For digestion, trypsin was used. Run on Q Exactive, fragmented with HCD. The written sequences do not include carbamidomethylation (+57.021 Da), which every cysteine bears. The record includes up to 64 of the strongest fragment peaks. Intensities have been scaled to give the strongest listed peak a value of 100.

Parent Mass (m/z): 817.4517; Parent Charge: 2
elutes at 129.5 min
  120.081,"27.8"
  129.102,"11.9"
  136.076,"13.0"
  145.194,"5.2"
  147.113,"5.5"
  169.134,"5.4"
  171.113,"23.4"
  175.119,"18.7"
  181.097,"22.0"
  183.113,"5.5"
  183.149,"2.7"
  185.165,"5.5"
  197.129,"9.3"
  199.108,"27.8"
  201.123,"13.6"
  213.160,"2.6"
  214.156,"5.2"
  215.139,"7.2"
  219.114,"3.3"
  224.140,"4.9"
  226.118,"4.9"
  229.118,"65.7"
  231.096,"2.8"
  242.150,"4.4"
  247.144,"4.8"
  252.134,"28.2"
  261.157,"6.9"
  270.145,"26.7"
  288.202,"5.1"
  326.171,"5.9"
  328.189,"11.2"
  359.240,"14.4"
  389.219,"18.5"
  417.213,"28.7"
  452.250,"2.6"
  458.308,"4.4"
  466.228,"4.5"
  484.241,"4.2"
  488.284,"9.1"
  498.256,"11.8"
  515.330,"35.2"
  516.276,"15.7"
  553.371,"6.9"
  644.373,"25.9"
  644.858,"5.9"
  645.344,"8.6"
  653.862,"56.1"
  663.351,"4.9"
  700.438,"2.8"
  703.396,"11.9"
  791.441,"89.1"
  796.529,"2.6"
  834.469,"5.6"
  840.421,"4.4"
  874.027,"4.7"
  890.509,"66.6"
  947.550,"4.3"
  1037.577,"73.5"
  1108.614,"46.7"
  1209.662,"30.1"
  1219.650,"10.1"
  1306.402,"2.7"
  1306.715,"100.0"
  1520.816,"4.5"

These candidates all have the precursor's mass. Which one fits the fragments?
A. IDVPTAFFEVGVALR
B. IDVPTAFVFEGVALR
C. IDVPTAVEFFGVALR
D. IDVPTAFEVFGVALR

The answer is B. Matched b and y ions by option: 15 for A, 17 for B, 14 for C and 15 for D.

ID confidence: 0.99
Interpreted peaks: 120.081 (imm F), 169.134 (internal VP-28), 171.113 (internal VA), 175.119 (y1), 181.097 (internal PT-18), 197.129 (internal VP), 199.108 (internal PT), 201.123 (a2), 219.114 (internal AF), 229.118 (b2), 247.144 (internal FV), 252.134 (internal PTA-18), 270.145 (internal PTA), 288.202 (y2), 328.189 (b3), 359.240 (y3), 417.213 (internal PTAF), 458.308 (y4), 515.330 (y5), 644.373 (y6), 644.858 (y12-18^2), 645.344 (y12-17^2), 653.862 (y12^2), 663.351 (internal PTAFVF), 703.396 (y13^2), 791.441 (y7), 890.509 (y8), 1037.577 (y9), 1108.614 (y10), 1209.662 (y11), 1306.715 (y12), 1520.816 (y14)